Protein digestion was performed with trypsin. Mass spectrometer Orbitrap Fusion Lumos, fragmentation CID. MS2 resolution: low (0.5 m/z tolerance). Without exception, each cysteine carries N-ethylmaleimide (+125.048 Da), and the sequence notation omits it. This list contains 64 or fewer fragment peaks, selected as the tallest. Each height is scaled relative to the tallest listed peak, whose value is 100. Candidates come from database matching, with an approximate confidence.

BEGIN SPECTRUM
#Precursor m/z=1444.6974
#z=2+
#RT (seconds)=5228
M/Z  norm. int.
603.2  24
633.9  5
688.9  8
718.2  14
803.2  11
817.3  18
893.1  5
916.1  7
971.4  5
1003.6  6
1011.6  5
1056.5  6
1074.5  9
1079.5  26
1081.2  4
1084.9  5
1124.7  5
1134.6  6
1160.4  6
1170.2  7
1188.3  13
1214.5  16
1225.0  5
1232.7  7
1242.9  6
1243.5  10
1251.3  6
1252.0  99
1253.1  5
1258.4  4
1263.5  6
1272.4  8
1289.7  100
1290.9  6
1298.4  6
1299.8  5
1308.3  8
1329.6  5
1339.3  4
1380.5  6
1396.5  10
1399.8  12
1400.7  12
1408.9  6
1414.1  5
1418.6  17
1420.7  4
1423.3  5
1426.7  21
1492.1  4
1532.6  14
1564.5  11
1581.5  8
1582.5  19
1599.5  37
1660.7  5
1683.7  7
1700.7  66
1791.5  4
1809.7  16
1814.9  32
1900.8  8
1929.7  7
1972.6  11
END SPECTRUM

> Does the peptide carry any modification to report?
Nope.

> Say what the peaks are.
603.2 (y6), 718.2 (y7 +D), 817.3 (y8 +V), 1079.5 (y10 +YV), 1289.7 (y12 +PI), 1418.6 (y13 +E), 1532.6 (y14 +N), 1700.7 (y16 +PA), 1814.9 (y17 +N), 1929.7 (y18 +D), 1252.0 (y24^2), 1380.5 (y27^2 +GSI), 1074.5 (b12), 1188.3 (b13 +N), 1599.5 (b17), 1809.7 (b19 +PI), 1972.6 (b20 +Y), 1272.4 (y12-NH3), 1400.7 (y13-H2O), 1683.7 (y16-NH3), 1056.5 (b12-H2O), 1170.2 (b13-H2O), 1581.5 (b17-H2O), 1582.5 (b17-NH3), 1160.4 (a13), 1290.9 (y12 13C)

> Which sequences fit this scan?
GAGSIPSSSQSDNPANEPIYVVDGAITNK, 99%

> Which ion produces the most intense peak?
It is y12 at m/z 1289.7: the last 12 residues (PIYVVDGAITNK), charge 1+.